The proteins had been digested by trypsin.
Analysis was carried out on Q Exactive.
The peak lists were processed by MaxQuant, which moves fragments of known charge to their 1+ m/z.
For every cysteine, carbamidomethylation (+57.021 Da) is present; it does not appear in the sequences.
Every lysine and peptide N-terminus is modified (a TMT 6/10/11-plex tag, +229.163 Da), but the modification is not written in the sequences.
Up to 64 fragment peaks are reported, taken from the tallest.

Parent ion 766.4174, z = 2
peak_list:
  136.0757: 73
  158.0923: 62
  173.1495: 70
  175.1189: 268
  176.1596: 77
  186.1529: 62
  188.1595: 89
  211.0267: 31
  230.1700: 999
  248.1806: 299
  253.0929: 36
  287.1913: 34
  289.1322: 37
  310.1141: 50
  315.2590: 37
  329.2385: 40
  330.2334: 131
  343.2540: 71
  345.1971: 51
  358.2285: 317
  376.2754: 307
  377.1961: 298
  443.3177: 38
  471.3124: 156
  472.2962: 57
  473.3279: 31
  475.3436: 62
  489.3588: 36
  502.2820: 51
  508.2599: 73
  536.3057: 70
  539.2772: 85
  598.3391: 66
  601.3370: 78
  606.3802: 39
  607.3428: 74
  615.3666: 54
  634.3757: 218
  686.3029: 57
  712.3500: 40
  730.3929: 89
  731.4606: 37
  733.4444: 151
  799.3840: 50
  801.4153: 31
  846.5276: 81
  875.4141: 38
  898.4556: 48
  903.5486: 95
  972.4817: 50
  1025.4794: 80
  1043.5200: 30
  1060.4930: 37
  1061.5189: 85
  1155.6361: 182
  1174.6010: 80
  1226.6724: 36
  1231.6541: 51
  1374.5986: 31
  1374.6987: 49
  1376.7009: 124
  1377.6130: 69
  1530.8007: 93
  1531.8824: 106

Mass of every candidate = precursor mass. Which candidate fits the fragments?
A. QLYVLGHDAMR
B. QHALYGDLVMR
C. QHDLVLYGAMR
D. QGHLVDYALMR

Best fit: A
Number of matched b and y ions: 15 for A, 4 for B, 6 for C and 4 for D.

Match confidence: 99%
Labelled peaks: 136.0757 (immonium Y) | 158.0923 (y1-NH3) | 175.1189 (y1) | 230.1700 (intact tag) | 289.1322 (y2-NH3) | 310.1141 (internal GHD) | 330.2334 (a1) | 358.2285 (b1) | 377.1961 (y3) | 443.3177 (a2) | 471.3124 (b2) | 606.3802 (a3) | 634.3757 (b3) | 686.3029 (y6) | 733.4444 (b4) | 799.3840 (y7) | 846.5276 (b5) | 898.4556 (y8) | 903.5486 (b6) | 1061.5189 (y9) | 1155.6361 (b8) | 1174.6010 (y10) | 1226.6724 (b9)